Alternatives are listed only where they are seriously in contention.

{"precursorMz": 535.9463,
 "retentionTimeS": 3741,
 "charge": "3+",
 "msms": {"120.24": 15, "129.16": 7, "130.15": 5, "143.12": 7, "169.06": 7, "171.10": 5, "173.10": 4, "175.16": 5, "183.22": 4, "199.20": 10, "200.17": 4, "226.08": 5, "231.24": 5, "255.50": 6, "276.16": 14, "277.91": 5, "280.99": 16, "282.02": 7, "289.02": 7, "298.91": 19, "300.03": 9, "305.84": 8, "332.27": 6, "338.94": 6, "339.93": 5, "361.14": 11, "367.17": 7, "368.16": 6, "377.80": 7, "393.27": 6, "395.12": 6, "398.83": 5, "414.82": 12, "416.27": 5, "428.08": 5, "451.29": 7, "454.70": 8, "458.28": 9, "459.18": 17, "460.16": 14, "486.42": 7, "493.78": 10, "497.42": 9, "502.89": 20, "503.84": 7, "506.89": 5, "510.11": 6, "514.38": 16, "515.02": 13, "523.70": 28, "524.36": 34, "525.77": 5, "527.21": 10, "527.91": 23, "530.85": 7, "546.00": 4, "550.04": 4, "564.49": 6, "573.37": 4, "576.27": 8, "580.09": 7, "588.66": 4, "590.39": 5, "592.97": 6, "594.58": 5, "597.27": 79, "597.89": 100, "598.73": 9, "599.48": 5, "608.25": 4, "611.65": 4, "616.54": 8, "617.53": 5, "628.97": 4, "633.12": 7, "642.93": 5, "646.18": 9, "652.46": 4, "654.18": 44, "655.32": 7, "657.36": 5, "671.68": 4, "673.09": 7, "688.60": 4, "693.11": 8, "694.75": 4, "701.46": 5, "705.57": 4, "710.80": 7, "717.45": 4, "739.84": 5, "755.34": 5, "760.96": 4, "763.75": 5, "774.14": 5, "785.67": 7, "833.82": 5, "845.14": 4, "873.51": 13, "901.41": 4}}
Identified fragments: {"y1 +R": 175.16, "y2 +T": 276.16, "y7^2+": 459.18, "y9^2+ +FE": 597.27, "y10^2+ +L": 654.18, "b9-H2O^2+": 514.38, "y8^2+ or b9^2+": 523.70, "imm. F": 120.24}
Best candidate: EGLLFEQLDRETR
Assignment confidence: 0.99
Modifications: none | Monoisotopic mass: 1604.8158 Da | Precursor mass error: +0.8 ppm | Share of listed intensity explained: 23% | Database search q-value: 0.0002 | Precursor neutral mass: 1604.817 Da | Stretches of unproven order: E1-L3, F5-E6, Q7-E11

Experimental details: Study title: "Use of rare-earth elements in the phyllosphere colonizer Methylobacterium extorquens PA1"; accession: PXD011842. Taxonomy: Methylorubrum extorquens PA1. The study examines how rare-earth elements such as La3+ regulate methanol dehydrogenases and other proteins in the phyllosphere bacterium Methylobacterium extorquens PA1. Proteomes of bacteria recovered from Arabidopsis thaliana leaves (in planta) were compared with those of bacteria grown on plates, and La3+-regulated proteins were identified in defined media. Recorded for this sample: strain: PA1; material: bacterial cells; setting: in planta (Arabidopsis thaliana phyllosphere). Digestion was done with trypsin. Spectra were recorded on Orbitrap Fusion using HCD fragmentation. Fragments were measured at unit resolution, so match them within 0.5 m/z.